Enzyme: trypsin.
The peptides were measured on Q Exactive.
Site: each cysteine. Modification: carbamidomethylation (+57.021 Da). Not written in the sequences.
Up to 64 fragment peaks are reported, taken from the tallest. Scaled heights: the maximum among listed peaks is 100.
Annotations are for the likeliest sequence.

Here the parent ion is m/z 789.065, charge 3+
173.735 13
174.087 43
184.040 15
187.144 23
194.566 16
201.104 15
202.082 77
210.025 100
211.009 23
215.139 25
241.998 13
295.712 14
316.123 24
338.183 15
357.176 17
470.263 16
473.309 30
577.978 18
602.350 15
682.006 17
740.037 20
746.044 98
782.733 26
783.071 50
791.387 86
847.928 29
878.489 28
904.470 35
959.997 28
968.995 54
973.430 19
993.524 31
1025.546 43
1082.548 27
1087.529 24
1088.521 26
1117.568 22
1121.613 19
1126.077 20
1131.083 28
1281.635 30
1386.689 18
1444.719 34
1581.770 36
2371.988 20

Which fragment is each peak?
ion	m/z
y5	473.309
y6 +E	602.350
y8 +YL	878.489
y9 +D	993.524
y10 +K	1121.613
y11 +C	1281.635
y12 +Y	1444.719
y13 +H	1581.770
y13^2+	791.387
y14^2+ +I	847.928
y15^2+ +L	904.470
y16^2+ +E	968.995
y17^2+ +L	1025.546
y18^2+ +N	1082.548
y19^2+ +S	1126.077
b2 +NS	202.082
b3 +N	316.123
y16-H2O^2+	959.997
y19-NH3^2+	1117.568
a2	174.087
p-H2O^3+	783.071
int. NLE	357.176
int. NLEL	470.263

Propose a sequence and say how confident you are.
* NSNLELIHYCKDYLEGLGVK (confidence 99%)

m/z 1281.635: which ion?
m/z 1281.635 corresponds to y11, i.e. the last 11 residues (CKDYLEGLGVK), charge 1+.

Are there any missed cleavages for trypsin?
1 missed: after K11.